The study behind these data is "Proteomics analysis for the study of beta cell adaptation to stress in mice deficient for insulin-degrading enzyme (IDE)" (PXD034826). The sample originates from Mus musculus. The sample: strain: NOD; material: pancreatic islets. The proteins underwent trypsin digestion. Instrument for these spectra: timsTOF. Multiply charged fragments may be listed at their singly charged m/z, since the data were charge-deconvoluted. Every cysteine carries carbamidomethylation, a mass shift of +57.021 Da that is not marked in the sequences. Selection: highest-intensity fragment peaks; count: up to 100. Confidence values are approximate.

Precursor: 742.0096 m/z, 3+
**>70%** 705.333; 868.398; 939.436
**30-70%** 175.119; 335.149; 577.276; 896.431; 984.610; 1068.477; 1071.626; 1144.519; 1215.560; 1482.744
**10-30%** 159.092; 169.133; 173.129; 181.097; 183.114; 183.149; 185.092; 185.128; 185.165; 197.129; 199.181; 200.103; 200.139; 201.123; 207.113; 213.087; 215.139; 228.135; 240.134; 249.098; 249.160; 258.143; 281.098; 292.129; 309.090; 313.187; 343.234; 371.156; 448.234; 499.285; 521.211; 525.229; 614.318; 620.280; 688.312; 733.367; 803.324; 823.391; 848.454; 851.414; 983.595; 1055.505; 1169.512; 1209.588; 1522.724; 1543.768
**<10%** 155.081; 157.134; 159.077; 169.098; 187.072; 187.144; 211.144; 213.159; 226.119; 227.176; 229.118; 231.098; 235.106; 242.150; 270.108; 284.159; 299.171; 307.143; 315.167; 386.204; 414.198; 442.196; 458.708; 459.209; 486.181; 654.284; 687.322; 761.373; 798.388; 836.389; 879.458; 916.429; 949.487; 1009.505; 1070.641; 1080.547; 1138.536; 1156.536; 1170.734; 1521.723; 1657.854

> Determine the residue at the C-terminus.
Arginine, written R.

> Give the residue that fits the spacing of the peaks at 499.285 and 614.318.
It works out to 115.033, which fits aspartate (D) (residue mass 115.027).

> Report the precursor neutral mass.
The value is 2223.007 Da, the product of (m/z − 1.00728) and 3.

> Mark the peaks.
173.13 [a2+] | 175.12 [y1+] | 183.11 [b2-H2O+] | 201.12 [b2+] | 228.14 [int GLG] | 240.13 [b3-H2O+] | 242.15 [int LGA] | 258.14 [b3+] | 299.17 [int GLGA] | 315.17 [int SGLG] | 335.15 [y2+] | 371.16 [int ADPS] | 442.20 [int PSADA] | 448.23 [y3+] | 499.29 [b6+] | 577.28 [y4+] | 614.32 [b7+] | 687.32 [y5-H2O+] | 688.31 [y5-NH3+] | 705.33 [y5+] | 798.39 [b9+] | 851.41 [b10-H2O+] | 868.40 [y6+] | 939.44 [y7+] | 1055.51 [b12+] | 1068.48 [y8+] | 1138.54 [b13-H2O+] | 1156.54 [b13+] | 1169.51 [y9+]

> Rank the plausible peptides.
LSGLGADPSADATEAYQELCR
How sure: 99%